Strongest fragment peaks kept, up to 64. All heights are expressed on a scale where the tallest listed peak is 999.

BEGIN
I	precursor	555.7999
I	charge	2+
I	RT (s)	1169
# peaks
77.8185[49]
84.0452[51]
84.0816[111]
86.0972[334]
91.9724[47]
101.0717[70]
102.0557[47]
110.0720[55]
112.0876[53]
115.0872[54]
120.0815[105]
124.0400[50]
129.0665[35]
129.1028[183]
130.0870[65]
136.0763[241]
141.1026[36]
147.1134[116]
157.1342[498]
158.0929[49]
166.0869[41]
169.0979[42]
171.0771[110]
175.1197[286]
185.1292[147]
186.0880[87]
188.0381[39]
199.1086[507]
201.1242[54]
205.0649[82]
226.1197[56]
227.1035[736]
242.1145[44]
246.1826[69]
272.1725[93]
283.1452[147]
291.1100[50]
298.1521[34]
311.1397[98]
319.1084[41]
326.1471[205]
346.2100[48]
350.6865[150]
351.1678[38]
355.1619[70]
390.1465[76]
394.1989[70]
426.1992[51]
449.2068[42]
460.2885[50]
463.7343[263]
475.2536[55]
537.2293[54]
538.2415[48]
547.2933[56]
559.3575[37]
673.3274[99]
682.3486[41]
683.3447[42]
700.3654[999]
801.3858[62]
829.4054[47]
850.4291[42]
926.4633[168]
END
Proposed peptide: ALPEPQEAQK
Estimated confidence: secure, 99%
Modifications: none
Theoretical neutral mass: 1109.5717 Da
Precursor error: +12.2 ppm
Bonds covered: 6 of 9
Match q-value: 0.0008
Species: Homo sapiens
Fragment ions: 84.0452 (imm E-H2O), 84.0816 (imm K-NH3), 86.0972 (imm L/I), 101.0717 (imm Q), 102.0557 (imm E), 129.1028 (y1-H2O+), 130.0870 (y1-NH3+), 147.1134 (y1+), 157.1342 (a2+), 185.1292 (b2+), 346.2100 (y3+), 350.6865 (y6++), 355.1619 (int(EPQ)), 426.1992 (int(PQEA)), 463.7343 (y8++), 475.2536 (y4+), 682.3486 (y6-H2O+), 683.3447 (y6-NH3+), 700.3654 (y6+), 829.4054 (y7+), 926.4633 (y8+)

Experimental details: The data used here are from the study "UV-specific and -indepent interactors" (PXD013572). The sample was sourced from Homo sapiens. Digestion of the proteins employed trypsin. Peptides were fragmented with HCD and the spectra were recorded on Q Exactive.